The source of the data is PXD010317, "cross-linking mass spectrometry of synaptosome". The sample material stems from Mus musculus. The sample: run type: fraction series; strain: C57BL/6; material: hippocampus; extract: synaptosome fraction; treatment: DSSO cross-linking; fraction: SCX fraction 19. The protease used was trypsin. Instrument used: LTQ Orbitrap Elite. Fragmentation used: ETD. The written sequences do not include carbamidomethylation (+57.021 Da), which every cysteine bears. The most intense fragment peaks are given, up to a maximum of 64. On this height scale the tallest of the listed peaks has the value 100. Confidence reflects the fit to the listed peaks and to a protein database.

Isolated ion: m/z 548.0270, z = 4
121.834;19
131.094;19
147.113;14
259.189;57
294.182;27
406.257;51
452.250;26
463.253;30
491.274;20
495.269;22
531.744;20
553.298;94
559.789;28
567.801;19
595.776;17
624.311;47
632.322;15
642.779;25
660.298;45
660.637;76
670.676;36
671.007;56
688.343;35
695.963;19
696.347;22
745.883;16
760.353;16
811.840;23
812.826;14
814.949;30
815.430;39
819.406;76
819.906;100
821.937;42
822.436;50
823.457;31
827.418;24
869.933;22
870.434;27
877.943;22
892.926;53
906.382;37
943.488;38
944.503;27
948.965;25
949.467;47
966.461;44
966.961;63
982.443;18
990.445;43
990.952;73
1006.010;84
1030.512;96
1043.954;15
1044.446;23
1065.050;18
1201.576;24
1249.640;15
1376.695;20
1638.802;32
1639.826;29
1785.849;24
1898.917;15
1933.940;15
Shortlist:
- YLTGTYVQEESPEGGRFKK	99%
Monoisotopic mass: 2188.0800 Da
Backbone bonds with an ion: 11 of 18
Observed mass: 2188.079 Da
Residues whose order the peaks leave open: T3-G4, Y6-V7, S11-R16
Peak annotations: 131.09 is z1, 147.11 is y1, 259.19 is z2, 294.18 is c2, 406.26 is z3, 452.25 is c4, 495.27 is z9^2, 553.30 is c5, 559.79 is z10^2, 624.31 is z11^2, 670.68 is z18^3, 671.01 is z18^3+i, 688.34 is z12^2, 815.43 is c7, 819.41 is z14^2, 819.91 is z14^2+i, 869.93 is z15^2, 870.43 is z15^2+i, 892.93 is c16^2, 943.49 is c8, 948.97 is z17^2, 949.47 is z17^2+i, 966.46 is c17^2, 966.96 is c17^2+i, 1030.51 is c18^2, 1201.58 is c10